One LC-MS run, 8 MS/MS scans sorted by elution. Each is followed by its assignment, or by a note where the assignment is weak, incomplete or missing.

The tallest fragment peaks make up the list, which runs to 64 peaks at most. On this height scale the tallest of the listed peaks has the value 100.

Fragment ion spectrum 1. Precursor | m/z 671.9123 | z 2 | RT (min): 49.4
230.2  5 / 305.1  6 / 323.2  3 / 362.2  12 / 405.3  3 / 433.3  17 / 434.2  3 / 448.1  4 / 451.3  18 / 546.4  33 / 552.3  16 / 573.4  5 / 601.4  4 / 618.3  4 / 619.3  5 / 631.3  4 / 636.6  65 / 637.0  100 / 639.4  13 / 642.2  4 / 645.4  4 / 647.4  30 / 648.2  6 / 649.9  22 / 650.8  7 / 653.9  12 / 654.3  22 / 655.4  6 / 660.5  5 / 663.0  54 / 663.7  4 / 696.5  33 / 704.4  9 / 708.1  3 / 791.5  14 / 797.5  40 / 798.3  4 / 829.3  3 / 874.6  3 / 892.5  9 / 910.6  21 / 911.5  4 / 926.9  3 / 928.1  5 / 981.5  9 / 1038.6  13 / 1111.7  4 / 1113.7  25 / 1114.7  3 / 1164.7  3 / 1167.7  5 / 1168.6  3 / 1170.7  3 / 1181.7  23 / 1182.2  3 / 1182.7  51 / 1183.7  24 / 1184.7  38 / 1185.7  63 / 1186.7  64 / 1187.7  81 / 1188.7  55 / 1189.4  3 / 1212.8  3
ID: (+304.21)-GALTGSTK(+304.21) (99%)
Molecular formula: C46[13C]14H105N11[15N]4O18
Theoretical neutral mass: 1341.8113 Da
Error: -0.9 ppm
Matched intensity: 31%
Precursor neutral mass: 1341.810 Da
Peak labels: b1 at 362.2, a2 at 405.3, b2 at 433.3, b2 isotope at 434.2, y1 at 451.3, b3 at 546.4, y2 at 552.3, y3 at 639.4, b4 at 647.4, b4 isotope at 648.2, precursor-H2O(2+) at 663.0, y4 at 696.5, b5 at 704.4, b6 at 791.5, y5 at 797.5, b7-H2O at 874.6, b7 at 892.5, y6 at 910.6, y6 isotope at 911.5, y7 at 981.5

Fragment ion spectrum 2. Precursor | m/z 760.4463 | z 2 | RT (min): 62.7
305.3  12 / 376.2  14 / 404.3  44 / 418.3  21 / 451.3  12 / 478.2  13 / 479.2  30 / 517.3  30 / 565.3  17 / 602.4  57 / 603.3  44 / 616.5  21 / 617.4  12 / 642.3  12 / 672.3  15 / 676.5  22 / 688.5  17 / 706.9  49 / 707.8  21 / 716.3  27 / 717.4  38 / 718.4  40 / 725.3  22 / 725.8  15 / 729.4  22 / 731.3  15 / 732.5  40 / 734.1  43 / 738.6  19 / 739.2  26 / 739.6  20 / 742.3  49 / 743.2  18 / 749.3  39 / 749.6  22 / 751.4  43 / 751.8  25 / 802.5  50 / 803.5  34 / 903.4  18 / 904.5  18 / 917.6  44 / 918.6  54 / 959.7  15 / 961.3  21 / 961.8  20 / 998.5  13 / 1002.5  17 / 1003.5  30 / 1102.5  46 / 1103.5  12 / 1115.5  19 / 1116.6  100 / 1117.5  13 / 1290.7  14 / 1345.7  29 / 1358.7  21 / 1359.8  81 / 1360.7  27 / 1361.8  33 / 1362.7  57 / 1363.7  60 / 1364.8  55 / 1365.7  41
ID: (+304.21)-VIVADDQTVVR via the M+1 peak (98%)
Molecular formula: C60[13C]7H116N16[15N]2O21
Theoretical neutral mass: 1517.8738 Da
Matched intensity: 18%
Precursor neutral mass: 1518.878 Da (M+1 peak)
Peak labels: a1 at 376.2, b1 at 404.3, b2 at 517.3, y5 at 602.4, b3 at 616.5, y6 at 717.4, b5 at 802.5, y8 at 903.4, b6 at 917.6, y9 at 1002.5, y10 at 1115.5

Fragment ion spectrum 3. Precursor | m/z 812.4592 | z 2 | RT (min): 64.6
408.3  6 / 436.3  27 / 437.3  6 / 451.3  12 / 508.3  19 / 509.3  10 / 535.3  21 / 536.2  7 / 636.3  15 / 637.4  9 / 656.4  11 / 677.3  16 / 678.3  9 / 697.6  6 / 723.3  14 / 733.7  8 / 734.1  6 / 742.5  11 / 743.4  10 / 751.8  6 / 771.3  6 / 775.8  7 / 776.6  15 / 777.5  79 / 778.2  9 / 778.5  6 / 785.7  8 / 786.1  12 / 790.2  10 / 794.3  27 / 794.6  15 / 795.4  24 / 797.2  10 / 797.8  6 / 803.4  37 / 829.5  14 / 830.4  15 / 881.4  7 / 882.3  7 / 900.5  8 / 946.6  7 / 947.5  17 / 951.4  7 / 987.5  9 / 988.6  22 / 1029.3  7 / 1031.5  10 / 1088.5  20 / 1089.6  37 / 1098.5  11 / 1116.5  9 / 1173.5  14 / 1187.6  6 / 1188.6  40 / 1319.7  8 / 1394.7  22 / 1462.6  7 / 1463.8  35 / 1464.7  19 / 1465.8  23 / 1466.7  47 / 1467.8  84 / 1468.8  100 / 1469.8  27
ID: (+304.21)-MVTSASSFGK(+304.21) via the M+1 peak (99%)
Molecular formula: C59[13C]14H121N13[15N]4O21S
Theoretical neutral mass: 1621.8995 Da
Matched intensity: 21%
Precursor neutral mass: 1622.904 Da (M+1 peak)
Peak labels: a1 at 408.3, b1 at 436.3, b1 isotope at 437.3, y1 at 451.3, y2 at 508.3, b2 at 535.3, b2 isotope at 536.2, b3 at 636.3, b4 at 723.3, y4 at 742.5, precursor-H2O(2+) at 803.4, y5 at 829.5, b6 at 881.4, y6 at 900.5, y7 at 987.5, y8 at 1088.5, y9 at 1187.6

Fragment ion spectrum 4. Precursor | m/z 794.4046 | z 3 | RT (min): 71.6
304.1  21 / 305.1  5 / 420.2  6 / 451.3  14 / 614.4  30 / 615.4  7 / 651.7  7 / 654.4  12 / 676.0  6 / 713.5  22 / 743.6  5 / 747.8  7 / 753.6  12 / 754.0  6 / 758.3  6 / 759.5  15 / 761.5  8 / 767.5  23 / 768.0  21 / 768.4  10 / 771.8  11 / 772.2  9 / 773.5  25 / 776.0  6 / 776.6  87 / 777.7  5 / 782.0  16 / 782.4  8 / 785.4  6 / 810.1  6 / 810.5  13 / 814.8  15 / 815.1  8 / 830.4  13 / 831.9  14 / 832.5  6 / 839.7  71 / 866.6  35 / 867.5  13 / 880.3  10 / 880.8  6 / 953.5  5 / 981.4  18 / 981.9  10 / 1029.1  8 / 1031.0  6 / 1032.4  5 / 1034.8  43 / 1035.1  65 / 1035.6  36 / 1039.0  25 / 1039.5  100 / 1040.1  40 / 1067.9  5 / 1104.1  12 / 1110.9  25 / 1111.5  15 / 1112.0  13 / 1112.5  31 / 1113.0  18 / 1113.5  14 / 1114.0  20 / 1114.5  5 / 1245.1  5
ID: (+304.21)-DSLGLFQQRPSQGWGDER via the M+1 peak (15%); else (+304.21)-DSLGLFQQ(+0.98)RPSQGWGDER (5%); else (+304.21)-DSLGLFQ(+0.98)QRPSQGWGDER (5%); else other (75%)
The extra dalton could be deamidation or an isotope peak.
Precursor neutral mass: 2380.192 Da (M+1 peak)
Peak labels under the best match: y2 at 304.1, b1 at 420.2, y12-H2O(2+) at 713.5, b11(2+) at 767.5, y7-NH3 at 830.4, b12(2+) at 831.9, y15(2+) at 880.8, b15(2+) at 981.9, b16(2+) at 1039.5

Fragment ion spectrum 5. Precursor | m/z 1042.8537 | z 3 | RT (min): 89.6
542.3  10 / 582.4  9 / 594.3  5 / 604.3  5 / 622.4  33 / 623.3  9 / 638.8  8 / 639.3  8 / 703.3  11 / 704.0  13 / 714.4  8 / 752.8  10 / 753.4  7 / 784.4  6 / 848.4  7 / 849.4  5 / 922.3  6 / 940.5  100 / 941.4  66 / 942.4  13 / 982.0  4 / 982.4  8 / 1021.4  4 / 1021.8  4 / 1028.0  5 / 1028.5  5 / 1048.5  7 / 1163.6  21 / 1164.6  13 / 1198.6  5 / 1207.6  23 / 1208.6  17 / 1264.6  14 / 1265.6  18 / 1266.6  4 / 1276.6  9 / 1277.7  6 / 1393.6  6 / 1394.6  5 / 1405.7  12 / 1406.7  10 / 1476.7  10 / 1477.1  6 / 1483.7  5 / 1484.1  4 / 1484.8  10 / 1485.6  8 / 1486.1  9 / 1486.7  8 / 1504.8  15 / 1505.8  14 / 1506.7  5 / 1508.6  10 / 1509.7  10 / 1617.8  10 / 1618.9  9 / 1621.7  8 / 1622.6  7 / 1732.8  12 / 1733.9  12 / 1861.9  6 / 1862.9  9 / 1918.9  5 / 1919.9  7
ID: (+304.21)-GPYPESLDLEVLDEGPGIPESEWHR via the M+1 peak (99%)
Molecular formula: C134[13C]7H210N32[15N]2O46
Theoretical neutral mass: 3124.5314 Da
Matched intensity: 75%
Precursor neutral mass: 3125.539 Da (M+1 peak)
Peak labels: b8(2+) at 582.4, a3 at 594.3, b3 at 622.4, b3 isotope at 623.3, b10(2+) at 703.3, y5 at 714.4, b11(2+) at 752.8, b5 at 848.4, b5 isotope at 849.4, y7 at 940.5, y7 isotope at 941.4, y17(2+) at 982.0, b17-H2O(2+) at 1028.0, b7 at 1048.5, b8 at 1163.6, b8 isotope at 1164.6, y10 at 1207.6, y10 isotope at 1208.6, y11 at 1264.6, b9 at 1276.6, b9 isotope at 1277.7, y12 at 1393.6, y12 isotope at 1394.6, b10 at 1405.7, b10 isotope at 1406.7, b24(2+) or a11 at 1476.7, b11-H2O at 1486.7, b11 at 1504.8, b11 isotope at 1505.8, y13 at 1508.6, y13 isotope at 1509.7, b12 at 1617.8, b12 isotope at 1618.9, y14 at 1621.7, y14 isotope at 1622.6, b13 at 1732.8, b13 isotope at 1733.9, b14 at 1861.9, b15 at 1918.9, b15 isotope at 1919.9

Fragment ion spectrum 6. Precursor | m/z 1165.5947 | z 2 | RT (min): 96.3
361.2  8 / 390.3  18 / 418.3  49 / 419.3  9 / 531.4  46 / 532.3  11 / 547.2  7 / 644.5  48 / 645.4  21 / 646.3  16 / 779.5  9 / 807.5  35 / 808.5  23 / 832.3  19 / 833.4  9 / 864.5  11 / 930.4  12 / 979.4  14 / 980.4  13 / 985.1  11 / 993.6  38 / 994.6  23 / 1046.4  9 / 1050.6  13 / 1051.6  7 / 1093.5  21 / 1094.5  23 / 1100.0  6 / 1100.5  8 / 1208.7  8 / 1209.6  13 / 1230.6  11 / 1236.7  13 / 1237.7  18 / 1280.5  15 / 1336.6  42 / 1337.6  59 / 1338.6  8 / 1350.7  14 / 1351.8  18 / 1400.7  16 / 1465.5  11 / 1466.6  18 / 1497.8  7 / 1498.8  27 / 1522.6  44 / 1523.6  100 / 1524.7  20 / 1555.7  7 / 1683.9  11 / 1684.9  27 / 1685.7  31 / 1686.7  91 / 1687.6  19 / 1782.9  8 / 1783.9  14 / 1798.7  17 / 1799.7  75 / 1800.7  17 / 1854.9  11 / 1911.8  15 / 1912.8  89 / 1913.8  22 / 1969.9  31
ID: (+304.21)-IILYGEGWN(+0.98)FGEVADDAR (80%); else (+304.21)-IILYGEGWNFGEVADDAR via the M+1 peak (10%)
The extra dalton could be deamidation or an isotope peak.
Precursor neutral mass: 2329.175 Da
Peak labels under the best match: y3 at 361.2, a1 at 390.3, b1 at 418.3, b1 isotope at 419.3, b2 at 531.4, b2 isotope at 532.3, y5 at 547.2, b3 at 644.5, b3 isotope at 645.4, y6 at 646.3, a4 at 779.5, b4 at 807.5, b4 isotope at 808.5, y8 at 832.3, y8 isotope at 833.4, b5 at 864.5, y9 at 979.4, b6 at 993.6, b6 isotope at 994.6, b7 at 1050.6, b7 isotope at 1051.6, y10 at 1094.5, a8 at 1208.7, b8 at 1236.7, y11 at 1280.5, y12 at 1337.6, y12 isotope at 1338.6, b9 at 1351.8, y13 at 1466.6, b10 at 1498.8, y14 at 1523.6, y14 isotope at 1524.7, b11 at 1555.7, b12 at 1684.9, b12 isotope at 1685.7, y15 at 1686.7, y15 isotope at 1687.6, y16-NH3 at 1782.9, b13 at 1783.9, y16 at 1799.7, y16 isotope at 1800.7, b14 at 1854.9, y17 at 1912.8, y17 isotope at 1913.8, b15 at 1969.9

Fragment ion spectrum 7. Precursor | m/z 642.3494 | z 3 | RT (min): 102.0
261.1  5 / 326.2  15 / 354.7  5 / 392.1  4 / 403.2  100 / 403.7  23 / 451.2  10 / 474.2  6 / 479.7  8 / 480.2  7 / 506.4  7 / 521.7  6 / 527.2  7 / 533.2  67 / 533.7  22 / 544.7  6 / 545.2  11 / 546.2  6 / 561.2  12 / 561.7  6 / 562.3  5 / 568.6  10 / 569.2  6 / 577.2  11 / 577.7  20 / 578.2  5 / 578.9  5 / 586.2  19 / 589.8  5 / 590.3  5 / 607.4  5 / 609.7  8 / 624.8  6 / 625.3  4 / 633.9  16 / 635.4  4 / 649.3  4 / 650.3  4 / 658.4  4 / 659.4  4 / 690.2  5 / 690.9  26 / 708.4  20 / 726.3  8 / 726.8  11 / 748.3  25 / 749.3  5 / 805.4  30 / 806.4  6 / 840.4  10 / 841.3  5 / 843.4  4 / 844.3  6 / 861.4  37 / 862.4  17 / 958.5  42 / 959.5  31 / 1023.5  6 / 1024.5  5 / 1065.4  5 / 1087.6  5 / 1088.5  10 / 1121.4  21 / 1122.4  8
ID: (+304.21)-ADLDEYAAILAEVAR via the M+1 peak (60%); else other (40%)
Precursor neutral mass: 1924.026 Da (M+1 peak)
Peak labels: y4 at 474.2, y5-H2O at 527.2, b7-H2O(2+) at 533.2, y5 at 545.2, b8(2+) at 577.7, b3-H2O at 586.2, b9(2+) at 633.9, y6 at 658.4, y13-H2O(2+) at 708.4, b13(2+) at 840.4

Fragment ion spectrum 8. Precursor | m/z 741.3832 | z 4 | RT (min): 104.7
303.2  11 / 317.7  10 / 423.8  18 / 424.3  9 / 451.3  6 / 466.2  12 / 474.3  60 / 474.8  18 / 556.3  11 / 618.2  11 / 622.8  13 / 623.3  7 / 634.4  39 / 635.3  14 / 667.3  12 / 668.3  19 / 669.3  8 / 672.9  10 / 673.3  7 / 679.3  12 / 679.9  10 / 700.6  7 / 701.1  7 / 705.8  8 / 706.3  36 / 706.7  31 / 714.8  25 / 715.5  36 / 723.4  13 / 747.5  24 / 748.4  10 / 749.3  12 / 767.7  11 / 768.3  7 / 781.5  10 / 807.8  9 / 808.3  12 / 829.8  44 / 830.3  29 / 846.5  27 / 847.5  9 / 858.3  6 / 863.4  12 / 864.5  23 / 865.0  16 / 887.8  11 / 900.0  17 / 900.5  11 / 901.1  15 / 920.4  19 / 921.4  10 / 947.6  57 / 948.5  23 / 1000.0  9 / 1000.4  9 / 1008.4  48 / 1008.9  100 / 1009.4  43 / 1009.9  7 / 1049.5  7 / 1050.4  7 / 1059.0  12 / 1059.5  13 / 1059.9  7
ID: (+304.21)-LTLDVTPEALAWLADEGNDPAYGAR (99%)
Molecular formula: C126[13C]7H205N31[15N]2O43
Theoretical neutral mass: 2961.5045 Da
Error: -0.3 ppm
Matched intensity: 44%
Precursor neutral mass: 2961.504 Da
Peak labels: y3 at 303.2, y6(2+) at 317.7, y4 at 466.2, b6(2+) at 474.3, y12(2+) at 618.2, y6 at 634.4, y6 isotope at 635.3, b4 at 747.5, b4 isotope at 748.4, y7 at 749.3, y14(2+) at 768.3, b5 or y8-NH3 at 846.5, y8 at 863.4, b13(2+) at 864.5, b14(2+) at 900.0, y9 at 920.4, y9 isotope at 921.4, b6 at 947.6, b6 isotope at 948.5, y19(2+) at 1008.9, y10 at 1049.5, y20(2+) at 1059.0

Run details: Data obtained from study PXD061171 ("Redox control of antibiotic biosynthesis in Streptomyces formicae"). The sample material stems from Streptomyces formicae. Sample conditions: material: whole-cell biomass; medium: SFM agar; time: 5 days growth. Protein digestion was performed with trypsin. Fragmentation was carried out by CID, with Orbitrap Eclipse as the instrument. MS2 resolution: low (0.5 m/z tolerance).